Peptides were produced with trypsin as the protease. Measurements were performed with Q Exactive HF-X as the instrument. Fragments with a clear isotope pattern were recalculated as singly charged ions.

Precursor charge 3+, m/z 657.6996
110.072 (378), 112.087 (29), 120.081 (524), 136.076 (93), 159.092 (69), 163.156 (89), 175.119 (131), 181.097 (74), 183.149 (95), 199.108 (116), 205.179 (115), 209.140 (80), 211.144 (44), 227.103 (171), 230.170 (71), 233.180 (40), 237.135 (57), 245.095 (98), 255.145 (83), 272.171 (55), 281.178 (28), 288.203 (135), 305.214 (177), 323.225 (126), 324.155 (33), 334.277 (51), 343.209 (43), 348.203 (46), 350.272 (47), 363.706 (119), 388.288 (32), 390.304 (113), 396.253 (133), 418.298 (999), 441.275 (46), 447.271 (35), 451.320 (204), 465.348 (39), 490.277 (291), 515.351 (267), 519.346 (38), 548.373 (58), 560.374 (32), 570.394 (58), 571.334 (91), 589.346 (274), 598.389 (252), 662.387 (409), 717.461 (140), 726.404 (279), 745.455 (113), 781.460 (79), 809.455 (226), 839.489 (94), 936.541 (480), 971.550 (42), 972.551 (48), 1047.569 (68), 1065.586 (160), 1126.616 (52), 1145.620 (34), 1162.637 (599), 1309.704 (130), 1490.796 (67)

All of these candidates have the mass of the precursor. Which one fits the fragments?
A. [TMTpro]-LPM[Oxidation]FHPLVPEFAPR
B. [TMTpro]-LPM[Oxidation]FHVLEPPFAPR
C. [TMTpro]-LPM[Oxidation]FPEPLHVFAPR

C, [TMTpro]-LPM[Oxidation]FPEPLHVFAPR. Tally of matched b and y ions: 10 for A, 10 for B and 16 for C.

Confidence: 99%
Explained peaks: 110.072 -> H immonium, 112.087 -> R-NH3 immonium, 120.081 -> F immonium, 175.119 -> y1, 183.149 -> internal-PL-CO, 199.108 -> internal-PE-CO, 209.140 -> internal-HV-CO, 211.144 -> internal-PL, 227.103 -> internal-PE, 237.135 -> internal-HV, 245.095 -> internal-PM[Oxidation], 255.145 -> y2-NH3, 272.171 -> y2, 305.214 -> whole tag, 324.155 -> internal-PEP, 343.209 -> y3, 348.203 -> internal-PLH, 363.706 -> y6^2+, 390.304 -> a1, 418.298 -> b1, 447.271 -> internal-PLHV, 490.277 -> y4, 515.351 -> b2, 589.346 -> y5, 598.389 -> b3-CH4SO, 662.387 -> b3, 726.404 -> y6, 745.455 -> b4-CH4SO, 781.460 -> a4, 809.455 -> b4, 839.489 -> y7, 936.541 -> y8, 971.550 -> b6-CH4SO, 972.551 -> b6-CH4SO 13C, 1047.569 -> y9-H2O, 1065.586 -> y9, 1145.620 -> y10-NH3, 1162.637 -> y10, 1309.704 -> y11